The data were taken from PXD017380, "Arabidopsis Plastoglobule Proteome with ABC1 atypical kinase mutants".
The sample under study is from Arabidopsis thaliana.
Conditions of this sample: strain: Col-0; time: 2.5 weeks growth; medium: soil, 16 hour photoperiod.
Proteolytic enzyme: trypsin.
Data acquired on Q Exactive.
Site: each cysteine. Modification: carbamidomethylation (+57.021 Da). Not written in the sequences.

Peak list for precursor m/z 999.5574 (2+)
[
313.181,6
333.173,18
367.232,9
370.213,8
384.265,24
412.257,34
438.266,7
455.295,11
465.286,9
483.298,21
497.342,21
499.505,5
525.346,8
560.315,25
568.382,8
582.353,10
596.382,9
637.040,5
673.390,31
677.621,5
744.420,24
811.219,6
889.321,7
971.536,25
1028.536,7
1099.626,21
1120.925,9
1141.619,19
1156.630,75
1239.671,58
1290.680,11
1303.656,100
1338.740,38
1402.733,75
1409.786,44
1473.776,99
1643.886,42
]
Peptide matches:
* IGLAGLAVM(ox)GQNLALNIADK	99%
Formula: C87H152N24O27S; Calculated monoisotopic mass: 1997.0979 Da; Bond coverage: 12 of 19; Precursor neutral mass: 1997.100 Da
Fragment assignments: [(333.17, "y3"), (673.39, "y6"), (744.42, "y7"), (971.54, "y9"), (1099.63, "y10"), (1156.63, "y11"), (1303.66, "y12"), (1402.73, "y13"), (1473.78, "y14"), (1643.89, "y16"), (412.26, "b5"), (525.35, "b6"), (596.38, "b7"), (1141.62, "b12"), (1239.67, "y12-64"), (1338.74, "y13-64"), (1409.79, "y14-64"), (568.38, "a7")]